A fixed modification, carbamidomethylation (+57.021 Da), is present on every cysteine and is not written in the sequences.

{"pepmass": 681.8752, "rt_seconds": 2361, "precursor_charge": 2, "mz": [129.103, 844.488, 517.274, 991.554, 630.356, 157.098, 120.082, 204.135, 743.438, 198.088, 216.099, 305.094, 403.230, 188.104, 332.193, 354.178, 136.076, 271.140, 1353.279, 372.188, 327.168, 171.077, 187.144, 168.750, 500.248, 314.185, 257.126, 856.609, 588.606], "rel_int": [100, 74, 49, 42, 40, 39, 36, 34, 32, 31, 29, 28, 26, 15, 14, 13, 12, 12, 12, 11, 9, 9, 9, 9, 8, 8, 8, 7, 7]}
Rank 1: GVNTFTLINAQGK
Reliability: 0.99
PTMs: none; Chemical formula: C60H99N17O19; Calculated mass: 1361.7303 Da; Precursor error: +4.1 ppm; Explained intensity: 86%; Bonds covered: 10 of 12; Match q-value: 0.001; Protein match: Catalase (SMACR_04557, A0A8S8ZIV8); Species: Sordaria macrospora; Stretches of unproven order: G1-V2, G12-K13
Labelled peaks: imm(F) 120.082, a2 129.103, b2 157.098, int. NT-CO 188.104, int. NT-H2O 198.088, y2 204.135, int. NT 216.099, int. AQG 257.126, b3 271.140, y3-H2O 314.185, y3 332.193, b4-H2O 354.178, b4 372.188, y4 403.230, y5-NH3 500.248, y5 517.274, y6 630.356, y7 743.438, y8 844.488, y9 991.554

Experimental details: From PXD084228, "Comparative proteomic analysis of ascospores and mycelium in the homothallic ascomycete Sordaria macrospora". The specimen is from Sordaria macrospora. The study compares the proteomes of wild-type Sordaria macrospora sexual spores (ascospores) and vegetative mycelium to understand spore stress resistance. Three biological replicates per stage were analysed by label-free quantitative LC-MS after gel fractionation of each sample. Recorded for this sample: genotype: wild type; medium: SWG medium. Enzyme: trypsin. The measurements used Q Exactive HF as the mass spectrometer and HCD for fragmentation.